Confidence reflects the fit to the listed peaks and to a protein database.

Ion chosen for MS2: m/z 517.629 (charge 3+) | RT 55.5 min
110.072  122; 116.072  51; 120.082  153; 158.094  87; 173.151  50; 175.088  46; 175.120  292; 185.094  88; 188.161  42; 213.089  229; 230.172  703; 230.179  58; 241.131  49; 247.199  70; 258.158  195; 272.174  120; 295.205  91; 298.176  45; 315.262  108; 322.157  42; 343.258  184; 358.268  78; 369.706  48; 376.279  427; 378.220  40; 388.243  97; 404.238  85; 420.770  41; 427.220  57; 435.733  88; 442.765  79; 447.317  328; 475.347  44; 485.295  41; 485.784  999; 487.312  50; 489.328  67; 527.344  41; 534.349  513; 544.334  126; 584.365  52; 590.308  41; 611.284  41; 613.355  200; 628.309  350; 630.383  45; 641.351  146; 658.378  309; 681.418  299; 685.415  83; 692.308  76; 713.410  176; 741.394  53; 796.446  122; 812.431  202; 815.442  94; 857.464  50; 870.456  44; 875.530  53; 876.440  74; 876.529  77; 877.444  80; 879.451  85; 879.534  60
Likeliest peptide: [+229.1629]-KEGNPDFSAK[+229.1629]
Estimated confidence: about even, 60%
Lower-ranked matches: K[+229.1629]EGNPDFSAK[+229.1629] (about even, 40%)
The site of the modification is ambiguous.
Precursor neutral mass: 1549.865 Da
Peak annotations (best match): 120.082 Imm-F, 230.172 tag ion, 358.268 b1, 369.706 b5-NH3^2, 376.279 y1, 378.220 b5^2, 427.220 b6-NH3^2, 435.733 b6^2, 447.317 y2, 487.312 b2, 534.349 y3, 544.334 b3, 630.383 a4, 641.351 b4-NH3, 658.378 b4, 681.418 y4, 796.446 y5, 870.456 b6

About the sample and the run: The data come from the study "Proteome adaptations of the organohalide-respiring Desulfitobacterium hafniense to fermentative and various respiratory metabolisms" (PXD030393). Species of origin: Desulfitobacterium hafniense DCB-2. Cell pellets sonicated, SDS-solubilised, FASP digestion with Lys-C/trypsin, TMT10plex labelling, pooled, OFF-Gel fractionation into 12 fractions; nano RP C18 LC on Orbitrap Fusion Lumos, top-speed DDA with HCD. Experimental condition: strain: DCB-2; material: cells; extract: OFF-Gel peptide fraction; fraction: 07. Digestion protease: trypsin. Acquired on Orbitrap Fusion Lumos with HCD.